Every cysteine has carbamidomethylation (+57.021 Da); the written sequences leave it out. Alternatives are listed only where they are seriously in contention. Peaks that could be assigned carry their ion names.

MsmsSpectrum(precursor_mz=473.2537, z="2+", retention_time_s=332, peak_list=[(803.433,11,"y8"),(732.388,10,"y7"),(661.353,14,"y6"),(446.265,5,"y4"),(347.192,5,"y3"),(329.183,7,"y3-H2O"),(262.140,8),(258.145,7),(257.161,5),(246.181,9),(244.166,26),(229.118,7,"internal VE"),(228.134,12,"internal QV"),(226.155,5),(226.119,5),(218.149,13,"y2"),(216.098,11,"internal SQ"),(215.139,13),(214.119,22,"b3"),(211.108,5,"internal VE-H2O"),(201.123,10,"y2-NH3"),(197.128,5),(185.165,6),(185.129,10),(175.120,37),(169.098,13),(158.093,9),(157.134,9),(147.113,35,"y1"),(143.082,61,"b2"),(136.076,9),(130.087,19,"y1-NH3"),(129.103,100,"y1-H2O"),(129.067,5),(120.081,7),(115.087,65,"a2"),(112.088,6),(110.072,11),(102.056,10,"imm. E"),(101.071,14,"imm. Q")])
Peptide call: AAAASQVEAK [99%]
Modified residues: none
Molecular formula: C39H68N12O15
Precursor mass error: +0.1 ppm
Share of listed intensity explained: 68%
Measured neutral mass: 944.493 Da

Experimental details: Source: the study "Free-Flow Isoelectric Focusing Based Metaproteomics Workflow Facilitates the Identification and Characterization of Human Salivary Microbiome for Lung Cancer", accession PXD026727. The digesting enzyme was trypsin. Fragmentation by HCD; spectra measured on Q Exactive Plus.